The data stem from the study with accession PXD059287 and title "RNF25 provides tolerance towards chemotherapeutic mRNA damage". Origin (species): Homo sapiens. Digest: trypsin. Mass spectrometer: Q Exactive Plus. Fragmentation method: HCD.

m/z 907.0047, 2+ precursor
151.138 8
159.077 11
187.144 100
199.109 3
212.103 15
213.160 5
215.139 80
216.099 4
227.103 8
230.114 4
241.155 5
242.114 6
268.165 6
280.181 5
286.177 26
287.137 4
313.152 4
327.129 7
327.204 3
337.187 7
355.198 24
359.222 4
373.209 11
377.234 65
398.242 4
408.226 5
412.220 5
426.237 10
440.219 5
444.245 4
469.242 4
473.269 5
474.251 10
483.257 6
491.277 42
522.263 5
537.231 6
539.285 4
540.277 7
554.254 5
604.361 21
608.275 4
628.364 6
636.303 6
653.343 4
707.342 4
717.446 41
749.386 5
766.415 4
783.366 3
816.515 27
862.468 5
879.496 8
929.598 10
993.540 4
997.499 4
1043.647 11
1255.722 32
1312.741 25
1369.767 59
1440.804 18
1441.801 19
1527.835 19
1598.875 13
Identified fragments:
mz,ion
151.138,y1 +K(+4.03)
280.181,y2 +E
377.234,y3 +P
491.277,y4 +N
604.361,y5 +L
717.446,y6 +L
816.515,y7 +V
929.598,y8 +L
1043.647,y9 +N
1255.722,y11 +PD
628.364,y11^2
1312.741,y12 +G
1369.767,y13 +G
1440.804,y14 +A
1527.835,y15 +S
1598.875,y16 +A
215.139,b2 +TL
286.177,b3 +A
373.209,b4 +S
444.245,b5 +A
997.499,b11
359.222,y3-H2O
473.269,y4-H2O
474.251,y4-NH3
268.165,b3-H2O
355.198,b4-H2O
426.237,b5-H2O
483.257,b6-H2O
540.277,b7-H2O
187.144,a2
159.077,int AS
199.109,int PE-CO
212.103,int NP
213.160,int LV
216.099,int SAG
227.103,int PE
230.114,int ASA
287.137,int ASAG
327.129,int PDN
327.204,int NLV
539.285,int PDNLV
1441.801,y14+i
Peptide call: TLASAGGPDNLVLLNPEK(+4.03), probability 99%
Molecular formula: C79H129[2H]4N21O27; Share of listed intensity explained: 88%; Backbone bonds with an ion: 15 of 17; Source protein: Alpha-adducin (ADD1, P35611); Protein positions: 331-348; Neutral mass: 1811.995 Da